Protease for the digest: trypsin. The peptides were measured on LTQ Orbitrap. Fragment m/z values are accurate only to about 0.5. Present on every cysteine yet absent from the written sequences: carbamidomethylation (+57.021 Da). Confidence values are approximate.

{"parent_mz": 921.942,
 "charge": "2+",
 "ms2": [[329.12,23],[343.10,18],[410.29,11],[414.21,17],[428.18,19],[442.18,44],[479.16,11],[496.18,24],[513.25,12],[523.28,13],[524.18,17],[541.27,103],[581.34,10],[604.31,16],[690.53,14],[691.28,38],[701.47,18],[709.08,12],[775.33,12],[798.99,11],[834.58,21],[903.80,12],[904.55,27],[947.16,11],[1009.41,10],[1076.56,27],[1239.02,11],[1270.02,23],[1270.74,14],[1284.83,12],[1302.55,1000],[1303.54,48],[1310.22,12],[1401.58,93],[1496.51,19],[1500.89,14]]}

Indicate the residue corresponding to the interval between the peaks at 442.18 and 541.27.
Measured gap 99.09 versus residue mass 99.07: a match to valine (V).

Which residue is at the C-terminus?
Residue: lysine (K).

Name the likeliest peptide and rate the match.
LNDVVPEEIDDAWAEK [0.99]

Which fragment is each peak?
| m/z | ion |
|---|---|
| 604.31 | y5 |
| 1076.56 | y9 |
| 1302.55 | y11 +PE |
| 1401.58 | y12 +V |
| 343.10 | b3 +LND |
| 442.18 | b4 +V |
| 541.27 | b5 +V |
| 329.12 | y3-H2O |
| 523.28 | b5-H2O |
| 1303.54 | y11 M+1 |

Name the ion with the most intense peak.
Ion y11 is the peak at m/z 1302.55: the last 11 residues (PEEIDDAWAEK), charge 1+.

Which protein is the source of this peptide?
USP domain-containing protein (OsJ_09540, B9FBI1), residues 413 to 428; number of other genes with the same peptide: 1.

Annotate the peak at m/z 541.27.
The m/z 541.27 peak is b5, meaning the first 5 residues (LNDVV), charge 1+.